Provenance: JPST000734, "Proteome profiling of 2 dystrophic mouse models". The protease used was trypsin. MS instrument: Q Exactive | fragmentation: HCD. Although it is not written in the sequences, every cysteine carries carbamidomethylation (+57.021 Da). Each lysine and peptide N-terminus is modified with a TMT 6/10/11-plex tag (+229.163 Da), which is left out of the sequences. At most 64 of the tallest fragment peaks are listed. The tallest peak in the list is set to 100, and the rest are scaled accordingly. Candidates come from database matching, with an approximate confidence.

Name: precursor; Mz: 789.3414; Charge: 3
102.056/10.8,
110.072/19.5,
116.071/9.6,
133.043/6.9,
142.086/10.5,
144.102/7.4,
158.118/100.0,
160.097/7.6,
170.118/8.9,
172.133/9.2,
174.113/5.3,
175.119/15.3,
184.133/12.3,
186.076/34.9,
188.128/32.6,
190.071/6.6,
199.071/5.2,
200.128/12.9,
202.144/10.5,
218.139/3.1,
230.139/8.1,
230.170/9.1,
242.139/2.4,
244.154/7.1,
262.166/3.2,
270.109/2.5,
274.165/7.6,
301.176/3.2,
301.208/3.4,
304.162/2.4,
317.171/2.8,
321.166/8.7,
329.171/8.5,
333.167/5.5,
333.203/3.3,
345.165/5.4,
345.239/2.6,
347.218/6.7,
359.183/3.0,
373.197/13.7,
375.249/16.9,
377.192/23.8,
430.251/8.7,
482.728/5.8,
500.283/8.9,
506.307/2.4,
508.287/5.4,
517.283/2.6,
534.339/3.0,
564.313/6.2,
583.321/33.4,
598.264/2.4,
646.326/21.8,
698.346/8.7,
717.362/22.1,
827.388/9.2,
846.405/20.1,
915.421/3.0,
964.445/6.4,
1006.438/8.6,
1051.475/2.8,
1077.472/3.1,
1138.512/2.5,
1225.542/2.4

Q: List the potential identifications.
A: AESEAECASSSHEDM(+15.99)PVER - 99%

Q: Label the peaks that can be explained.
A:
175.12: y1
304.16: y2
500.28: y4
301.21: b1
430.25: b2
517.28: b3
646.33: b4
717.36: b5
846.41: b6
1006.44: b7
1077.47: b8
583.32: y5-CH4SO
698.35: y6-CH4SO
827.39: y7-CH4SO
964.45: y8-CH4SO
1051.48: y9-CH4SO
1138.51: y10-CH4SO
1225.54: y11-CH4SO
102.06: immonium E
110.07: immonium H
133.04: immonium C(cam)
230.17: cleaved tag

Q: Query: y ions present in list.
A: y1, y2 and y4.